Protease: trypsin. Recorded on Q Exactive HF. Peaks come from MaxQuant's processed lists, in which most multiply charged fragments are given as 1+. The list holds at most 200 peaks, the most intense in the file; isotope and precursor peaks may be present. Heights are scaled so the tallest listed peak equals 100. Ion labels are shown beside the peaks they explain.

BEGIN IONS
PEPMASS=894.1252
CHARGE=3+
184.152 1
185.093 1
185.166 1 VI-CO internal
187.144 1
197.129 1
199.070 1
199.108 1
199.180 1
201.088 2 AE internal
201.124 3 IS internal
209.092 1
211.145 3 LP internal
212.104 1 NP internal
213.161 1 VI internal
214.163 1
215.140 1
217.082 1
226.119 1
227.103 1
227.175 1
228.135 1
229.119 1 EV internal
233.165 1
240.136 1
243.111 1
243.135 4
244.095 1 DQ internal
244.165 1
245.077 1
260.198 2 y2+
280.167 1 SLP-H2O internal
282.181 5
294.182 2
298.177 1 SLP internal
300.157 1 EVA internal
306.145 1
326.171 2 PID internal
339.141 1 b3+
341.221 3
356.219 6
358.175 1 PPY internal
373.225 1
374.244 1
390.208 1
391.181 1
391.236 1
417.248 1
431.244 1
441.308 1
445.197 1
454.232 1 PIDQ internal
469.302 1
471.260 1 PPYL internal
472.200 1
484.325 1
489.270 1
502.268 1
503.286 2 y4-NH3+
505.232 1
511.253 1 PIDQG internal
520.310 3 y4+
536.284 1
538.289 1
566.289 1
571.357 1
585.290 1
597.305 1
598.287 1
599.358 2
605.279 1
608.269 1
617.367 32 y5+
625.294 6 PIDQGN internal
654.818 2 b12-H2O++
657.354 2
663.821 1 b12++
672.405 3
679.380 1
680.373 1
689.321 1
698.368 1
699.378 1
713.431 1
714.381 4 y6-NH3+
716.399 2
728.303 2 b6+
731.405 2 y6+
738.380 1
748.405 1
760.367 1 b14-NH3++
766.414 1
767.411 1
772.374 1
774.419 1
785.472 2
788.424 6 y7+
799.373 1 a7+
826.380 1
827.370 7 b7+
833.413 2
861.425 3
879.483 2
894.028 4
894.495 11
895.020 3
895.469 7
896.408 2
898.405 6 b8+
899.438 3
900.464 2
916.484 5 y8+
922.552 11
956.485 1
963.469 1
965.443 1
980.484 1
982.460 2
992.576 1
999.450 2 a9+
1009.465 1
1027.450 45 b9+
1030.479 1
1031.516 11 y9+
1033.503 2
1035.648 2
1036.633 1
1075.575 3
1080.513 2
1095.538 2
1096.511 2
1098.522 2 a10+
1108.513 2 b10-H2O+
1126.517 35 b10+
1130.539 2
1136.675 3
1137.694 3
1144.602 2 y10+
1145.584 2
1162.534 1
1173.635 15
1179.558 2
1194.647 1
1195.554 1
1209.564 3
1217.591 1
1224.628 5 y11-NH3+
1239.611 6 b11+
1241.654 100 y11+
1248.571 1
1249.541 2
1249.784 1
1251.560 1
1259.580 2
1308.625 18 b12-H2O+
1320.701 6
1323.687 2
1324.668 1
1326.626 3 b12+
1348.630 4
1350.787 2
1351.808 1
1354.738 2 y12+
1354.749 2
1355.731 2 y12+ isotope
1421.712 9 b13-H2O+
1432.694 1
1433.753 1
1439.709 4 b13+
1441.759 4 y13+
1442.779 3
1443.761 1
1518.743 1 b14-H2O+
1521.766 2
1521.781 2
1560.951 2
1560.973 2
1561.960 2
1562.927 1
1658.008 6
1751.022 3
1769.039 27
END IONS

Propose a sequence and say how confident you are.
{"SNHPYEVAEVISLPIDQGNPPYLK": "confident, 99%"}

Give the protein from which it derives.
Protein CutA homolog isoform X1 (LOC100535353, A0AC58JSW2), residues 116 to 139.